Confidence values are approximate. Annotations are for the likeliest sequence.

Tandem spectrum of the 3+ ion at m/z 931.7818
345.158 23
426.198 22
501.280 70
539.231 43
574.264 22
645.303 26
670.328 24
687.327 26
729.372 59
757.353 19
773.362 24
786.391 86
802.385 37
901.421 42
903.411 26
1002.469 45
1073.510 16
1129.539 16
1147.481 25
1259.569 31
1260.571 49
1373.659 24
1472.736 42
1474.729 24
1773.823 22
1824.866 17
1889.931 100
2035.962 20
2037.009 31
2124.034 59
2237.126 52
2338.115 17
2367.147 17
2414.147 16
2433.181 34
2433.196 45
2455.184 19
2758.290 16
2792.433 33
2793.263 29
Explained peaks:
y16 1889.931
y17 +F 2037.009
y18 +S 2124.034
y19 +L 2237.126
y21 +SM 2455.184
b4 426.198
b6 +ML 670.328
b7 +S 757.353
y4-H2O 501.280
b5-H2O 539.231
Possible peptides:
#1 [-17.0265]-QQVSMLSFPELSENC[+57.0215]IIIDSESKR: probable, 90%
PTMs: cyclisation to pyroglutamate on the N-terminus and carbamidomethylation on C15; Calculated monoisotopic mass: 2792.3361 Da; Precursor error: -4.5 ppm
Probable co-eluting peptide: NMVTGAAQM[+15.9949]DGAILVC[+57.0215]AATDGPMPQTR, 3+, precursor 931.44. Ions: b3 345.158, b6 574.264, b7 645.303, y6 729.372, b8 773.362, y7 786.391, y8 901.421, y9 1002.469, y10 1073.510

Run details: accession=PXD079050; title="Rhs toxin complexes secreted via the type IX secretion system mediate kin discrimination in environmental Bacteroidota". The sample originates from Chryseobacterium nematophagum. Sample conditions: material: culture supernatant (secreted proteins); time: overnight culture; extract: TCA precipitation. Digestion was done with trypsin. Tandem mass spectra were obtained on timsTOF HT.